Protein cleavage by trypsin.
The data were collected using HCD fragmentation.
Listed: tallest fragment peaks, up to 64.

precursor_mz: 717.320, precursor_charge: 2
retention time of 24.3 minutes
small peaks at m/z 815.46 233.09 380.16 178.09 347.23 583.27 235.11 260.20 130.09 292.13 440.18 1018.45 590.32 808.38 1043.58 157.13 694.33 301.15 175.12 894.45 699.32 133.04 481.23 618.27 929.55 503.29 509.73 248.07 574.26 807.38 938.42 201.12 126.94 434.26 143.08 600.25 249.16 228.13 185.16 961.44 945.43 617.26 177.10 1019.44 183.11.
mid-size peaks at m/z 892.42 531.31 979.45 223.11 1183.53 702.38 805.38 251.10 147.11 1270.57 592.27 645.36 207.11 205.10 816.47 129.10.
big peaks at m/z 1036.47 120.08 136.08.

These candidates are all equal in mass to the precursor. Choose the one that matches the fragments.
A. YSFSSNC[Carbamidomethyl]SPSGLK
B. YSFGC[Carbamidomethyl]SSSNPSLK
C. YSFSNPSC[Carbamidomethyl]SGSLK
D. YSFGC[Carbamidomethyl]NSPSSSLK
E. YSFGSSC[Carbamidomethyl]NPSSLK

YSFGSSC[Carbamidomethyl]NPSSLK (E). Matched fragment ions of the b and y series: 7 for A, 10 for B, 8 for C, 10 for D and 14 for E.

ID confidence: secure
Annotated peaks:
ion	m/z
imm F	120.08
y1-H2O	129.10
y1-NH3	130.09
imm C(cam)	133.04
imm Y	136.08
y1	147.11
int FG-CO	177.10
int SL-H2O	183.11
int SL	201.12
int FG	205.10
int SF-CO	207.11
a2	223.11
b2-H2O	233.09
int SF	235.11
int SC[Carbamidomethyl]	248.07
b2	251.10
y2	260.20
int SFG	292.13
y3	347.23
b3-H2O	380.16
y4	434.26
y9-H2O^2	481.23
y10-H2O^2	509.73
y5	531.31
y11-H2O^2	583.27
y11^2	592.27
y6	645.36
y7	805.38
y8	892.42
y9-H2O	961.44
y9	979.45
y10-H2O	1018.45
y10-NH3	1019.44
y10	1036.47
y11	1183.53
y12	1270.57